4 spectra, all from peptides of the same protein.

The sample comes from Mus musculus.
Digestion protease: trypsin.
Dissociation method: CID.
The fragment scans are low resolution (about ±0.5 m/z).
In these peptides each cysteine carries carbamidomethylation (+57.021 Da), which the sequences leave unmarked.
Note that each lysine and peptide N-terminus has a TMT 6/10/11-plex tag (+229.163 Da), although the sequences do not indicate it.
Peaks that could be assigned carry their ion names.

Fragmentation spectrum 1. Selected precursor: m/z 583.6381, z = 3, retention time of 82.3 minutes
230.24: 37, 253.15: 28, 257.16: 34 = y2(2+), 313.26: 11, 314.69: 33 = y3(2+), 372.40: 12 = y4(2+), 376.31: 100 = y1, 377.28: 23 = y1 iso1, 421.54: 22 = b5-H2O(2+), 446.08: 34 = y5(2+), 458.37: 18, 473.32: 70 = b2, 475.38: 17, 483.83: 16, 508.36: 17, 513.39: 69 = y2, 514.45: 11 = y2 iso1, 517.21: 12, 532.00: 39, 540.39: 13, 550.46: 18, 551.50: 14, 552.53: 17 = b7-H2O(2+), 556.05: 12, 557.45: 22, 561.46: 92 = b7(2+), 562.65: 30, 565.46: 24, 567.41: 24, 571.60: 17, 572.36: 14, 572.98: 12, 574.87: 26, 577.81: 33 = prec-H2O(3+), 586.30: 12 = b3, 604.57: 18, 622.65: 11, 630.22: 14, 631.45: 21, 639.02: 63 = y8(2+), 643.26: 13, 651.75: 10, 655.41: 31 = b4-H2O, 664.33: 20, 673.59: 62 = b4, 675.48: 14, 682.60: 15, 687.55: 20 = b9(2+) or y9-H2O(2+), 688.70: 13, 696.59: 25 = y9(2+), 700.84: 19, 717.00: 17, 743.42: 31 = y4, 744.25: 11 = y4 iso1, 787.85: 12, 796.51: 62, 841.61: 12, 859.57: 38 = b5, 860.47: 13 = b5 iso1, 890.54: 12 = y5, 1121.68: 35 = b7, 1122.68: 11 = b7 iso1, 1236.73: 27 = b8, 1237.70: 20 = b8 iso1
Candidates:
1. QDISWFDDHK (almost certain)

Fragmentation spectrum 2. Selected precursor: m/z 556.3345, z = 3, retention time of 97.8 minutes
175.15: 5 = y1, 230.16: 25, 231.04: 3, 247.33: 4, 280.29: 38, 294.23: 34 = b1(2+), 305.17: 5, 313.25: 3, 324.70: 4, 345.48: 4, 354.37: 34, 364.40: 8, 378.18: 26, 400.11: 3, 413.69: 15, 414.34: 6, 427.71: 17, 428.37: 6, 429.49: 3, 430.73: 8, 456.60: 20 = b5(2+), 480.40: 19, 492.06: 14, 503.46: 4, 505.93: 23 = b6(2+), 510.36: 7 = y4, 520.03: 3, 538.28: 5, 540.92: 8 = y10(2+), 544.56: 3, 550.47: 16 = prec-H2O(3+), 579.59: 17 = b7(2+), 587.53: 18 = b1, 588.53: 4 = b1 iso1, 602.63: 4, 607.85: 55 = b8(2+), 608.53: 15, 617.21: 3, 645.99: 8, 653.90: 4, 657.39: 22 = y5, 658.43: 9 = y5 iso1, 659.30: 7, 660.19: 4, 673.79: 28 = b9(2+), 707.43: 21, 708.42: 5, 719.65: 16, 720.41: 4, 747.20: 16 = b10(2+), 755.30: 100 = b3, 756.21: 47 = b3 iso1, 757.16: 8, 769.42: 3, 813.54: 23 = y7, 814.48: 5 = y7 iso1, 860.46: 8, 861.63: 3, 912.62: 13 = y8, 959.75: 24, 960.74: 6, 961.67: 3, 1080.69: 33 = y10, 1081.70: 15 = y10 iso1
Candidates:
1. KPAVGVFGMFR (almost certain)

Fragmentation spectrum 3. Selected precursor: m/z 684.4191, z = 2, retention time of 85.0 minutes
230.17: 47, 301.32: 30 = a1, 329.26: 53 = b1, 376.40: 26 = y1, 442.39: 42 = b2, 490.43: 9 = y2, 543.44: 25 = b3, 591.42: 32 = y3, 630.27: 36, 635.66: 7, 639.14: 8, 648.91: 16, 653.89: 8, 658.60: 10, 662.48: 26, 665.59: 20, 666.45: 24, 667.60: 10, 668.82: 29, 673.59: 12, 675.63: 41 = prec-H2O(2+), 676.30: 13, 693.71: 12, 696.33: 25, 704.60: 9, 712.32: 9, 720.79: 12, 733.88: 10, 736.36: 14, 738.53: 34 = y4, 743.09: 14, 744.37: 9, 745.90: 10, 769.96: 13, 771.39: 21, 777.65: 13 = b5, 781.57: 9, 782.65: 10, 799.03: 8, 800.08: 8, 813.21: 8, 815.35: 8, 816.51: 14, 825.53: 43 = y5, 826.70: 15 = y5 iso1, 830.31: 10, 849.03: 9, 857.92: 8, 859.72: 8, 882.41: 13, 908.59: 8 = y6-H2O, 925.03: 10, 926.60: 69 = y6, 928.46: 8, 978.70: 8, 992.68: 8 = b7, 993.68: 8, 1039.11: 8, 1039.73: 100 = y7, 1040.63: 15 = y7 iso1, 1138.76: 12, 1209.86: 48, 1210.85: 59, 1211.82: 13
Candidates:
1. VLTSFTNK (almost certain)

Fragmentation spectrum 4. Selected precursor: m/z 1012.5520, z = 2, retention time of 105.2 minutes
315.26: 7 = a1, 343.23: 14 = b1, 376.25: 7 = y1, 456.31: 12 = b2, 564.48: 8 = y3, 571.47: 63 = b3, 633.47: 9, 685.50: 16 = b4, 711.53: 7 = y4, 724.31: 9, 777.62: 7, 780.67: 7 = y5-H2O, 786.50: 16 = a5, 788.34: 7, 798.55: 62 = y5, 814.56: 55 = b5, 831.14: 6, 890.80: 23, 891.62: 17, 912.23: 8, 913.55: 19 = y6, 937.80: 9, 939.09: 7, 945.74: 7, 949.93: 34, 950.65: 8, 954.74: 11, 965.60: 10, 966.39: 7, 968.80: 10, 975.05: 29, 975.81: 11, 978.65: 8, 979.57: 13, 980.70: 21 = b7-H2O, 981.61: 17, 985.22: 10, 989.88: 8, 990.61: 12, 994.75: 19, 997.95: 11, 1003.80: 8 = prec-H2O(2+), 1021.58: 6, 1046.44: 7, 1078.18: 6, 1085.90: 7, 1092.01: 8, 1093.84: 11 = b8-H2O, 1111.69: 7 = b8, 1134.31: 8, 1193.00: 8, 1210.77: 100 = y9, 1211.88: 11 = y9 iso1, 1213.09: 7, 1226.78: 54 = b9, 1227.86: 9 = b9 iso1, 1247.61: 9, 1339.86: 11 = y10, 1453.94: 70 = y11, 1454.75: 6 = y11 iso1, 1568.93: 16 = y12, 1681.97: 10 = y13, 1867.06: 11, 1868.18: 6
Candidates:
1. IIDNEPSIDSFSTK (almost certain)

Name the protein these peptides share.
ATP-dependent translocase ABCB1 (Abcb1b, P06795).

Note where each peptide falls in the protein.
KPAVGVFGMFR (30-40), VLTSFTNK (234-241), IIDNEPSIDSFSTK (367-380), QDISWFDDHK (797-806).

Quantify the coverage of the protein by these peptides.
In residues: 43 of 1276, or 3%.